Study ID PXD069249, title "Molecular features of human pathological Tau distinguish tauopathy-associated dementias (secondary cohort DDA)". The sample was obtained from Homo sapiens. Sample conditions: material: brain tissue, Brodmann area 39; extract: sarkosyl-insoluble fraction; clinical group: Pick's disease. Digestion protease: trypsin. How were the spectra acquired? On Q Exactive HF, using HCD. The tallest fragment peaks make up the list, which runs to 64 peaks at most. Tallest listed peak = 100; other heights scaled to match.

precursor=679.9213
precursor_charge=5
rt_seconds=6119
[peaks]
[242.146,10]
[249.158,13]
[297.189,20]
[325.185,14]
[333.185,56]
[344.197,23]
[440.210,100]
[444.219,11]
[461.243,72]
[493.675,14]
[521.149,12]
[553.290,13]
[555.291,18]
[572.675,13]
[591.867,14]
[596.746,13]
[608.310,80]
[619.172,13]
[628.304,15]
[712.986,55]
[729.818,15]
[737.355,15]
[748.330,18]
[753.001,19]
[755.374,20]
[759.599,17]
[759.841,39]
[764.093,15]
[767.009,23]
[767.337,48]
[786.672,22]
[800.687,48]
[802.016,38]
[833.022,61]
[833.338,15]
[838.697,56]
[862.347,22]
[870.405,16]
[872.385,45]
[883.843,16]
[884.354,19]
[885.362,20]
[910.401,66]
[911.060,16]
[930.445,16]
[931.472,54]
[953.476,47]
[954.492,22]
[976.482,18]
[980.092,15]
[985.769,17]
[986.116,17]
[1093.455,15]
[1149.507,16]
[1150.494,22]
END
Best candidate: MVIPGGIDVNTYLQKPSQGMTAADDFFQGTR with a calcium ion in place of two protons (+37.947 Da) (unlocalised) - 0.40; else something unlisted - 0.60
Precursor neutral mass: 3394.570 Da
Peak annotations:
333.185 → y3 +GTR
461.243 → y4 +Q
608.310 → y5 +F
755.374 → y6 +F
870.405 → y7 +D
883.843 → y16^2
767.009 → y20^3
800.687 → y21^3 +T
838.697 → y22^3 +N
985.769 → y27^3
344.197 → b3 +MVI
555.291 → b6 +PGG
444.219 → y4-NH3
325.185 → int. IPGG
440.210 → int. PGGID
767.337 → y20^3 13C